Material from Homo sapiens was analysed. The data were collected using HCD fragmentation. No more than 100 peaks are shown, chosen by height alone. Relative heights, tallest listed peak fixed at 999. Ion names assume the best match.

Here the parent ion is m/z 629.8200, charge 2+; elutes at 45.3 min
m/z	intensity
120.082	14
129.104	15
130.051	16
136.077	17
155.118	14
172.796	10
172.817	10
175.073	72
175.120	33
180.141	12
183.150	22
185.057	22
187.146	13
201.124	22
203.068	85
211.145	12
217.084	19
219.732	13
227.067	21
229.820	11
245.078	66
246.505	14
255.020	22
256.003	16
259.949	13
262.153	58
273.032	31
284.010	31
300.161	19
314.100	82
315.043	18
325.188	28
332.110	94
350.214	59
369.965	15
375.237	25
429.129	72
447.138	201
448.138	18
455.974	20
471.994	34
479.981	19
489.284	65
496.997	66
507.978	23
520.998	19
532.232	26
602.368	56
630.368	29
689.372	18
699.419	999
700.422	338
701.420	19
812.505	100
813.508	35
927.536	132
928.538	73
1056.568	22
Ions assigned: y1 +R at 175.120; y2 +S at 262.153; y3 +I at 375.237; y4 +N at 489.284; y5 +L at 602.368; y6 +P at 699.419; y6++ at 350.214; y7 +L at 812.505; y8 +D at 927.536; y9 +E at 1056.568; b2 +DS at 203.068; b3 +E at 332.110; b4 +D at 447.138; b2-H2O at 185.057; b3-H2O at 314.100; b4-H2O at 429.129; a2 at 175.073; LP-CO internal at 183.150; IS internal at 201.124; LP internal at 211.145; SE internal at 217.084; ED-H2O internal at 227.067; ED internal at 245.078; PLN internal at 325.188; b4 13C at 448.138; y6 13C at 700.422; y6 13C2 at 701.420; y7 13C at 813.508; y8 13C at 928.538
Possible sequences:
1. DSEDLPLNISR	fair, 70%
2. DSEDIPLNLSR	speculative, 30%
Leucine and isoleucine cannot be told apart here.